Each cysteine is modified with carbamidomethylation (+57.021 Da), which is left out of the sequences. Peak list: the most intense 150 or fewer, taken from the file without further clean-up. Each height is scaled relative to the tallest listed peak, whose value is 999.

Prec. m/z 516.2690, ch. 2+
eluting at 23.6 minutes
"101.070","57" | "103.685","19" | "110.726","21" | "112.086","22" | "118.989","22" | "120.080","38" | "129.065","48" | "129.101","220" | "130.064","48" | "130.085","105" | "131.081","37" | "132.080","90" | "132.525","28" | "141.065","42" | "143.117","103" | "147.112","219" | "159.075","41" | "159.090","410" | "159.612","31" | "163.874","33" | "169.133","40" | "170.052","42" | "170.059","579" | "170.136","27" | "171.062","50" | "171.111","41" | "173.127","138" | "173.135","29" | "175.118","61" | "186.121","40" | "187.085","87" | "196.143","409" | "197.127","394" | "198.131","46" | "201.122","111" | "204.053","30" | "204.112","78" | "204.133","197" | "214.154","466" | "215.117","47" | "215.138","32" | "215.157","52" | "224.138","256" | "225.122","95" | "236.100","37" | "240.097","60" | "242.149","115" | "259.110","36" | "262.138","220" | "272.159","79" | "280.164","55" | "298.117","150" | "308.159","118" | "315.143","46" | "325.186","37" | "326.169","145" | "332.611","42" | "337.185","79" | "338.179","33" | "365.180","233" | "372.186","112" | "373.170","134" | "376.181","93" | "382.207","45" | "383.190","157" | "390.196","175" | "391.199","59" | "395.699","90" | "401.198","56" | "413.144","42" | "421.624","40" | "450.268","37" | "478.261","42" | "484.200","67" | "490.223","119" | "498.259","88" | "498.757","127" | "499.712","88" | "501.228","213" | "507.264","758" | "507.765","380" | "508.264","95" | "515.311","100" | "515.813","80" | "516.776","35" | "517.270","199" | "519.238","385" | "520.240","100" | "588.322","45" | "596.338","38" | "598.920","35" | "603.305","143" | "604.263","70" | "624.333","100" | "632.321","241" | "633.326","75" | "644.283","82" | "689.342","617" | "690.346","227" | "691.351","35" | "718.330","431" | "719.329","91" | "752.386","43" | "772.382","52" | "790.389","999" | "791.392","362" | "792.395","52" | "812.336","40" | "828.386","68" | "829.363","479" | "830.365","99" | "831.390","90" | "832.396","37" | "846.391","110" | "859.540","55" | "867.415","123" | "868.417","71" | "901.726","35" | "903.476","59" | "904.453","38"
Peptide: QLTGLEQDK, very strong, 99%
Modified residues: none | Monoisotopic mass: 1030.5295 Da | Error: -5.9 ppm | Matched intensity: 56% | Cleavages seen: 8 of 8 | Source protein: DNA gyrase subunit A (gyrA, A5FGR8) | Residues: 428-436 | Taxon: Flavobacterium johnsoniae
Peak annotations:
m/z 101.070: a_1
m/z 129.101: y_1-H2O
m/z 130.085: y_1-NH3
m/z 131.081: TG-CO internal
m/z 141.065: TG-H2O internal
m/z 143.117: GL-CO internal
m/z 147.112: y_1
m/z 159.075: TG internal
m/z 171.111: GL internal
m/z 197.127: LT-H2O internal
m/z 198.131: LT-H2O internal M+1
m/z 214.154: a_2
m/z 215.138: LT internal
m/z 215.157: a_2 M+1
m/z 224.138: b_2-H2O
m/z 225.122: b_2-NH3
m/z 242.149: b_2
m/z 262.138: y_2
m/z 272.159: LTG internal
m/z 325.186: b_3-H2O
m/z 326.169: b_3-NH3
m/z 372.186: y_3-H2O
m/z 373.170: y_3-NH3
m/z 382.207: b_4-H2O
m/z 383.190: b_4-NH3
m/z 390.196: y_3
m/z 391.199: y_3 M+1
m/z 395.699: y_7 2+
m/z 401.198: TGLE internal
m/z 501.228: y_4-H2O
m/z 507.264: precursor-H2O 2+
m/z 507.765: precursor-H2O 2+ M+1
m/z 508.264: precursor-H2O 2+ M+2
m/z 519.238: y_4
m/z 520.240: y_4 M+1
m/z 624.333: b_6-H2O
m/z 632.321: y_5
m/z 633.326: y_5 M+1
m/z 689.342: y_6
m/z 690.346: y_6 M+1
m/z 691.351: y_6 M+2
m/z 752.386: b_7-H2O
m/z 772.382: y_7-H2O
m/z 790.389: y_7
m/z 791.392: y_7 M+1
m/z 792.395: y_7 M+2
m/z 867.415: b_8-H2O
m/z 868.417: b_8-H2O M+1
m/z 903.476: y_8

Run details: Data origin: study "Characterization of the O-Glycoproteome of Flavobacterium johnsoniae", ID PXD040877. Source organism: Flavobacterium johnsoniae UW101. Sample conditions: strain: UW101; material: soluble fraction; extract: SDS-PAGE gel bands, trypsin digest. Proteins were proteolysed with trypsin. Spectra from Orbitrap Fusion Lumos.